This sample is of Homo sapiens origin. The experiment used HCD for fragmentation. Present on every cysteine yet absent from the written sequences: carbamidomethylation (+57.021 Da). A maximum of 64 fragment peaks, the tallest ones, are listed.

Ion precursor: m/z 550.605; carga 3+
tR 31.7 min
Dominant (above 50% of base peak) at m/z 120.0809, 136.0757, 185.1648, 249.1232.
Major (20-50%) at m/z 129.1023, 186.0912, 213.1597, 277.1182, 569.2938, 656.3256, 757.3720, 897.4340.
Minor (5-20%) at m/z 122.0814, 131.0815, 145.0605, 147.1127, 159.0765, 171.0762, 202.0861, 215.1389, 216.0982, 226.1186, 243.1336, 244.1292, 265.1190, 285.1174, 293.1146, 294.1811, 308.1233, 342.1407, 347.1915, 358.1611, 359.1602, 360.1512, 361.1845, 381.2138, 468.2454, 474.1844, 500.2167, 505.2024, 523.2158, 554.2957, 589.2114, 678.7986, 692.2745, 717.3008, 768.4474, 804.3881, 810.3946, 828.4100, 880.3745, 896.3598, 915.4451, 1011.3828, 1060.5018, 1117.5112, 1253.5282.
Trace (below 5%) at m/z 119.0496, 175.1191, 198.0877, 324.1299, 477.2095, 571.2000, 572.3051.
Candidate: LVSGASGYSATSTSSFK (99%)
Monoisotopic mass: 1648.7944 Da
Explained intensity: 64%
Bonds covered: 11 of 16
Source protein: Ceramide transfer protein (CERT1, Q9Y5P4)
Position in protein: 136-152
Species: Homo sapiens
Measured neutral mass: 1648.793 Da
Residues the ladder does not order: L1-V2, S3-G7
Ion assignments: Imm-F = 120.08; y1-H2O = 129.10; AS-CO internal = 131.08; Imm-Y = 136.08; SG internal = 145.06; y1 = 147.11; AS internal = 159.08; a2 = 185.16; SGA-H2O internal = 198.09; b2 = 213.16; SGA internal = 216.10; VSG-H2O internal = 226.12; VSG internal = 244.13; y2 = 294.18; SGY internal = 308.12; y3 = 381.21; y4 = 468.25; b7-H2O = 554.30; y5 = 569.29; b7 = 572.31; y6 = 656.33; y7 = 757.37; b9-H2O = 804.39; y8-H2O = 810.39; y8 = 828.41; y9-H2O = 897.43; y9 = 915.45; y10-H2O = 1060.50; y11-H2O = 1117.51